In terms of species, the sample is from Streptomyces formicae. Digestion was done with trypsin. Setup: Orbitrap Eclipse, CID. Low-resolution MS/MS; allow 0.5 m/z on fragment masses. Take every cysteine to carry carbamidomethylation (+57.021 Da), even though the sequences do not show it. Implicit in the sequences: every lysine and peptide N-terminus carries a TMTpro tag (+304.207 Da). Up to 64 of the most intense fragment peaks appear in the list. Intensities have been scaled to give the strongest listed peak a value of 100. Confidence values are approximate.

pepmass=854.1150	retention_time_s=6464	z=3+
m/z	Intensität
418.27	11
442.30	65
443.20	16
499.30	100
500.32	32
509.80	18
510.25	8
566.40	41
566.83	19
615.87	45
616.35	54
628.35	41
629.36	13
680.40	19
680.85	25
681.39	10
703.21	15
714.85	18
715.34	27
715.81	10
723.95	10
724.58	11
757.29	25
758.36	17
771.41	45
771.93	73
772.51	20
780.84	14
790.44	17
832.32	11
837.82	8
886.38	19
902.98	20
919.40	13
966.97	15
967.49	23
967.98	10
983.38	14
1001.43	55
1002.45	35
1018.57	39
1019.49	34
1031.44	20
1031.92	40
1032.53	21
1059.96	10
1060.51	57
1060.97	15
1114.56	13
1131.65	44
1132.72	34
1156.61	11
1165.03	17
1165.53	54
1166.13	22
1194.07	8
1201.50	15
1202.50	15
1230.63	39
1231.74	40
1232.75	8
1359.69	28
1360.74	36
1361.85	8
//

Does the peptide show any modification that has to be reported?
No modifications to list.

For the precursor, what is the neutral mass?
(m/z − 1.00728) × 3 = 2559.323 Da.

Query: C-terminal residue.
Arginine, written R.

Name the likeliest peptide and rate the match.
LGESVEVLVESLDEEEGPLGR - very high

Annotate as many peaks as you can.
442.30	y4
499.30	y5
628.35	y6
757.29	y7
886.38	y8
1001.43	y9
1114.56	y10
1201.50	y11
771.93	y14++
418.27	b1
790.44	b5
919.40	b6
1018.57	b7
1131.65	b8
1230.63	b9
1359.69	b10
680.85	b10++
723.95	b11++
837.82	b13++
967.49	b15++
1031.92	b16++
1060.51	b17++
1165.53	b19++
1194.07	b20++
443.20	y4 isotope
500.32	y5 isotope
629.36	y6 isotope
1002.45	y9 isotope
1132.72	b8 isotope

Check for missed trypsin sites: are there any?
No, none.

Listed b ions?
b1, b5, b6, b7, b8, b9, b10, b11, b13, b15, b16, b17, b19 and b20.

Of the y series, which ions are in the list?
y4, y5, y6, y7, y8, y9, y10, y11 and y14.

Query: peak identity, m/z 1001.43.
The peak at m/z 1001.43 is assigned to y9, which represents the last 9 residues (DEEEGPLGR), charge 1+.